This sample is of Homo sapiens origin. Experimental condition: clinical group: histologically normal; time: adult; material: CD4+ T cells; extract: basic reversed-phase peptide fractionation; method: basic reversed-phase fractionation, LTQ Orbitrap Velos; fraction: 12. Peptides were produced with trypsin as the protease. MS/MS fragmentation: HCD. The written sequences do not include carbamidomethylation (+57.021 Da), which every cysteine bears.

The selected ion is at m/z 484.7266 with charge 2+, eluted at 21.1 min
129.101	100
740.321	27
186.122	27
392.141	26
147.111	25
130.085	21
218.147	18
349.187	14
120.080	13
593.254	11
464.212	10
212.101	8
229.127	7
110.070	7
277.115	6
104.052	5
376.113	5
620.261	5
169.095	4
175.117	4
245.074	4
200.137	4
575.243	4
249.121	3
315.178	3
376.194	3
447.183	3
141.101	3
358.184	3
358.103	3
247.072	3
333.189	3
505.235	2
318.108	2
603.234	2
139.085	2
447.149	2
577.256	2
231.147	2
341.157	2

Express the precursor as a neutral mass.
967.439 Da, from (m/z − 1.00728) × 2.

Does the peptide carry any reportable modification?
Yes, the peptide has carbamylation on the N-terminus.

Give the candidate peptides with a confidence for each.
(carb)-GKFEDMAK, firm, 99%

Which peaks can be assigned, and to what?
104.052 (imm(M)) | 120.080 (imm(F)) | 129.101 (y1-H2O) | 130.085 (y1-NH3) | 147.111 (y1) | 200.137 (y2-H2O) | 212.101 (b2-NH3) | 218.147 (y2) | 229.127 (b2) | 245.074 (int(ED)) | 247.072 (int(DM)) | 249.121 (int(FE-CO)) | 277.115 (int(FE)) | 318.108 (int(DMA)) | 349.187 (y3) | 358.103 (int(EDM-H2O)) | 358.184 (b3-H2O) | 376.113 (int(EDM)) | 376.194 (b3) | 392.141 (int(FED)) | 447.149 (int(EDMA)) | 447.183 (y4-NH3) | 464.212 (y4) | 505.235 (b4) | 575.243 (y5-H2O) | 593.254 (y5) | 603.234 (b5-NH3) | 620.261 (b5) | 740.321 (y6)

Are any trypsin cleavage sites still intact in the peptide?
The missed-cleavage count is 1, with no cut after K2.